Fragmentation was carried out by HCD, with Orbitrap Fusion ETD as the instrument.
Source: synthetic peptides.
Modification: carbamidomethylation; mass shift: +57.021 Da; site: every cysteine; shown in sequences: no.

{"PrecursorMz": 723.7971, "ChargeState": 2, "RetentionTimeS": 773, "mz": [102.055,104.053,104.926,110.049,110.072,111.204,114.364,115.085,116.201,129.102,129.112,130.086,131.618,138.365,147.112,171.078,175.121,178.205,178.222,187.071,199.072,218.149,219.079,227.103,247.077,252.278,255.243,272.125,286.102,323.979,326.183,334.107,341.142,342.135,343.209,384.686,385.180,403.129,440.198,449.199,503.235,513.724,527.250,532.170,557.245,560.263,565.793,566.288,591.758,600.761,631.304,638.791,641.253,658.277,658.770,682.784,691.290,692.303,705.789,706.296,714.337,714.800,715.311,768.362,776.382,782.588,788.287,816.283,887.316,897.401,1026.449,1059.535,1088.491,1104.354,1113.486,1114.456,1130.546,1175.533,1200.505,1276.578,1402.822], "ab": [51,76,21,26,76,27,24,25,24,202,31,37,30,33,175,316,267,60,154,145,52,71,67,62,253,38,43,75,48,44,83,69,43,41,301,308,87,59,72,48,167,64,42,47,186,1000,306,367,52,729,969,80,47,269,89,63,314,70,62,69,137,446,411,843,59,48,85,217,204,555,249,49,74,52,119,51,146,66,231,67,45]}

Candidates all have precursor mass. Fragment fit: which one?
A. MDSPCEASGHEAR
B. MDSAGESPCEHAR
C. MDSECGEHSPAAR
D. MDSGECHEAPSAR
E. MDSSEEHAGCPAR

E; MDSSEEHAGCPAR.

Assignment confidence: very strong, 99%
Peak labels: imm(E) = 102.055, imm(M) = 104.053, imm(H) = 110.072, imm(R) = 129.112, y1 = 175.121, a2 = 219.079, b2 = 247.077, y3-NH3 = 326.183, b3 = 334.107, y3 = 343.209, y7(2+) = 384.686, y7(2+) 13C = 385.180, b4-H2O = 403.129, y8-H2O(2+) = 440.198, y8(2+) = 449.199, y4 = 503.235, y9(2+) = 513.724, b5-H2O = 532.170, y10(2+) = 557.245, y5 = 560.263, y11-H2O(2+) = 591.758, y11(2+) = 600.761, y6 = 631.304, y12(2+) = 658.277, y12(2+) 13C = 658.770, p-H2O(2+) = 714.800, p-H2O(2+) 13C = 715.311, y7 = 768.362, a7 = 788.287, b7 = 816.283, b8 = 887.316, y8 = 897.401, y9 = 1026.449, b10 = 1104.354, y10 = 1113.486, y11 = 1200.505